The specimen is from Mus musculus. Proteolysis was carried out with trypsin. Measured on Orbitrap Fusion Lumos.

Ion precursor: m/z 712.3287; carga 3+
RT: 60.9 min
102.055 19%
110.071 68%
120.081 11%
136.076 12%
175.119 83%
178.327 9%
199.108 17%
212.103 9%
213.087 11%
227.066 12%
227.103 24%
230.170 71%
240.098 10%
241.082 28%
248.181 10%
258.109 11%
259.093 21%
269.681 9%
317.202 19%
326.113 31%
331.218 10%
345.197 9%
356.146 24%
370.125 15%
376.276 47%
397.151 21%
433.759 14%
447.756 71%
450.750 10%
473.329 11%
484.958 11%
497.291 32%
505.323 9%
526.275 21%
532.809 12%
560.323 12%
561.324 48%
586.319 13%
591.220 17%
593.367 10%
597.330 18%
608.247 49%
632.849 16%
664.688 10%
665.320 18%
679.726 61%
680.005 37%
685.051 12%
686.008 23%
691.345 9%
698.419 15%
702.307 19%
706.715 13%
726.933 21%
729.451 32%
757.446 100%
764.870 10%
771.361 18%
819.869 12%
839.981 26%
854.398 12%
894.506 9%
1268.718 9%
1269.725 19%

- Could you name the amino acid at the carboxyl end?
  It is arginine (R).

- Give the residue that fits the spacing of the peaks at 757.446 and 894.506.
  The spacing comes out at 137.060. That corresponds to histidine (H), residue mass 137.059.

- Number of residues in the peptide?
  The peptide has 17 residues.

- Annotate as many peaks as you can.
  y1 +R: 175.12
y2 +C[Trioxidation]: 326.11
y3 +A: 397.15
y5 +PN: 608.25
b1 +[TMT6plex]-S: 317.20
b3 +PF: 561.32
b5 +PV: 757.45
b6 +H: 894.51
b6^2: 447.76
b7^2 +V: 497.29
b8^2 +A: 532.81
b9^2 +E: 597.33
b10^2 +A: 632.85
y5-NH3: 591.22
a5: 729.45
int NP: 212.10
immonium E: 102.06
immonium H: 110.07
immonium F: 120.08
intact tag: 230.17

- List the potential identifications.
  1. [TMT6plex]-SPFPVHVAEAC[Methylthio]NPNAC[Trioxidation]R | 90%

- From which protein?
  Filamin-C (Flnc, Q8VHX6), residues 463 to 479.

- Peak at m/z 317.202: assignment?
  m/z: 317.202 | Ion: b1 | Description: the first residue (S), charge 1+